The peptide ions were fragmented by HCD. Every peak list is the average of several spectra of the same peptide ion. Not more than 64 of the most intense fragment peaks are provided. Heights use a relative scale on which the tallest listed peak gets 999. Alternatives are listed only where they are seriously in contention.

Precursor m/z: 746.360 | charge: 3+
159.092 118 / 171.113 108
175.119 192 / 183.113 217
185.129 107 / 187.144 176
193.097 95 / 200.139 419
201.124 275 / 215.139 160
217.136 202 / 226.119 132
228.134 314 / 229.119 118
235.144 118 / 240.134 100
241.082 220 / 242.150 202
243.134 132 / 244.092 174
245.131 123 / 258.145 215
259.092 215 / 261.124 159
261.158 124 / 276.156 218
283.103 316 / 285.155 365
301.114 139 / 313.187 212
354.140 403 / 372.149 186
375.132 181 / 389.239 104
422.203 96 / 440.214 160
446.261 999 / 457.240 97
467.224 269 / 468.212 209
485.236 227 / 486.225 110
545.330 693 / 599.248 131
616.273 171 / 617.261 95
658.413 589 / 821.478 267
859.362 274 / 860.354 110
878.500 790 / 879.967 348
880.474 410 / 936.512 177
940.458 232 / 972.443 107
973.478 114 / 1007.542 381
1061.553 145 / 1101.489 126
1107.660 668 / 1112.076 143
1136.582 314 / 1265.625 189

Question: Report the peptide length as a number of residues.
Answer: Number of residues: 20.

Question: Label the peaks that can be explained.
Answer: 276.156: y2+ +EK; 389.239: y3+ +L; 446.261: y4+ +G; 545.330: y5+ +V; 658.413: y6+ +L; 821.478: y7+ +Y; 878.500: y8+ +G; 1007.542: y9+ +E; 1136.582: y10+ +E; 1265.625: y11+ +E; 301.114: b3+ +EGN; 372.149: b4+ +A; 485.236: b5+ +L; 616.273: b6+ +M; 859.362: b8+ +QD; 972.443: b9+ +L; 1101.489: b10+ +E; 258.145: y2-H2O+; 283.103: b3-H2O+; 354.140: b4-H2O+; 467.224: b5-H2O+; 468.212: b5-NH3+; 599.248: b6-NH3+; 457.240: a5+; 171.113: int GL; 185.129: int AL; 201.124: int DL-CO; 215.139: int LE-CO; 217.136: int LM-CO; 229.119: int DL; 241.082: int EE-H2O; 243.134: int LE; 244.092: int QD; 245.131: int LM; 259.092: int EE; 375.132: int MQD; 486.225: int QDLE; 860.354: b8+ M+1

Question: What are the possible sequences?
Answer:
#1 EGNALMQDLEEEGYLVGLEK, probability 0.99

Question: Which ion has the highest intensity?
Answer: m/z 446.261 corresponds to y4+, i.e. the last 4 residues (GLEK), charge 1+.

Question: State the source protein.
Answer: Probable protein adenylyltransferase Fic (fic, P20605), residues 98 to 117.

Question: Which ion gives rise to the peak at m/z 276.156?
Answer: Assignment for m/z 276.156: y2+, i.e. the last 2 residues (EK), charge 1+.